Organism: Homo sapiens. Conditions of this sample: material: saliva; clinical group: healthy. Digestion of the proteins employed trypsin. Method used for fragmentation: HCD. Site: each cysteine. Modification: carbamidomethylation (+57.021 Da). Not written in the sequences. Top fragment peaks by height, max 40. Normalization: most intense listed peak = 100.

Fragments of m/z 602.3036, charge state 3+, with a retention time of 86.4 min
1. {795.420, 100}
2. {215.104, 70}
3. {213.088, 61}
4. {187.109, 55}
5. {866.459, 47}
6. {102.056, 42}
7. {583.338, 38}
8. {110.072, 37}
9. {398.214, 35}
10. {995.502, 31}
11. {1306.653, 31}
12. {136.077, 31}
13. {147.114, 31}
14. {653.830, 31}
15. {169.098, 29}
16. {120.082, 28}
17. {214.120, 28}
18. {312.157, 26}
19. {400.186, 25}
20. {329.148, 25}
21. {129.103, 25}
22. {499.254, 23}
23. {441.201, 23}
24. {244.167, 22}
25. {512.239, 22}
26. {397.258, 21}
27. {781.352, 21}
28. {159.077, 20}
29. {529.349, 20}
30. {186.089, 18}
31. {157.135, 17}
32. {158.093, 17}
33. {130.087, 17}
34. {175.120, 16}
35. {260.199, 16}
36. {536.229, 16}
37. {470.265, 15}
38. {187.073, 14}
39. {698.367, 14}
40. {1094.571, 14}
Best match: VDVNAPDVQ[Deamidated]APDWHLK 99%
Molecular formula: C81H121N21O26
Monoisotopic mass: 1803.8792 Da
Error: +5.4 ppm
Matched intensity: 79%
Bonds covered: 11 of 15
Source protein: Neuroblast differentiation-associated protein AHNAK (AHNAK, Q09666)
Observed mass: 1803.889 Da
Assignments:
- y1, 147.114
- y2, 260.199
- y3, 397.258
- y4, 583.338
- y5, 698.367
- y6, 795.420
- y6^2+, 398.214
- y7, 866.459
- y8, 995.502
- y9, 1094.571
- y11, 1306.653
- y11^2+, 653.830
- b2, 215.104
- b5, 499.254
- y1-18, 129.103
- y1-17, 130.087
- a2, 187.109
- internal NA-28, 158.093
- internal AP, 169.098
- internal NA, 186.089
- internal PD, 213.088
- internal VN, 214.120
- internal PDV, 312.157
- internal DVN, 329.148
- internal DVNA, 400.186
- internal PDVQ[Deamidated], 441.201
- internal PDVQ[Deamidated]A, 512.239
- internal PDWH, 536.229
- immonium H, 110.072